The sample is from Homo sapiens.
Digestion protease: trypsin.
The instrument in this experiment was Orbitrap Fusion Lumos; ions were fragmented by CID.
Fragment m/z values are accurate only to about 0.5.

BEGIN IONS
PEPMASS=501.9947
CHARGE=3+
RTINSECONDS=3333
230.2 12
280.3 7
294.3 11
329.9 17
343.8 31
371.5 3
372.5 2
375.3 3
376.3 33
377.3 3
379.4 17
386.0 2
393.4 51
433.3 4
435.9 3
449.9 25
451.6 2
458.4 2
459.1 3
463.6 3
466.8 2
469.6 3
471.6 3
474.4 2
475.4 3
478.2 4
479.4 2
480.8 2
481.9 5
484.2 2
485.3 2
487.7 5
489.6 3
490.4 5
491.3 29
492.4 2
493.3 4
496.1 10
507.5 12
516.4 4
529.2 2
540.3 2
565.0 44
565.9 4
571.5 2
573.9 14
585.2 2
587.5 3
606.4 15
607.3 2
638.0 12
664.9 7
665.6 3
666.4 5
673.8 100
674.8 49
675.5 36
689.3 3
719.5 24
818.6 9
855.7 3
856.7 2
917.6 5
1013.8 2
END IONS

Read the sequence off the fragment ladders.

For precursor m/z 501.9947 and charge 3+: neutral mass 1502.962 Da.

y series (read from the C-terminus; start 19.018, water plus a proton):
y1 376.3: +357.3 = K(+229.16)
y2 491.3: +115.0 = D
y3 606.4: +115.1 = D
y4 719.5: +113.1 = L/I
y5 818.6: +99.1 = V
y6 917.6: +99.0 = V
From: last y ion; to: whole peptide (MH+); difference: 586.4 = K(+229.16) with the terminal +229.16

b series, read from the N-terminus, beginning at a proton (1.007):
b1 587.5: +586.5 = K(+229.16) with the terminal +229.16
b? 1013.8: +426.3 = unidentified residues
Mass difference, last b ion to MH+ minus H2O: 472.2 = possibly D + K(+229.16)

Answer: the peptide is (tmt)-K(tmt)VVLDDK(tmt), with calculated mass 1502.964 Da. These steps cannot tell L from I.

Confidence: firm, 99%
Annotation:
393.4 b3^2
565.0 b6^2
376.3 y1
343.8 b2^2
491.3 y2
449.9 b4^2
719.5 y4
606.4 y3
507.5 b5^2
294.3 b1^2
496.1 p-H2O^3
818.6 y5
917.6 y6
587.5 b1
377.3 y1+i
492.4 y2+i
474.4 y2-NH3
607.3 y3+i
1013.8 b5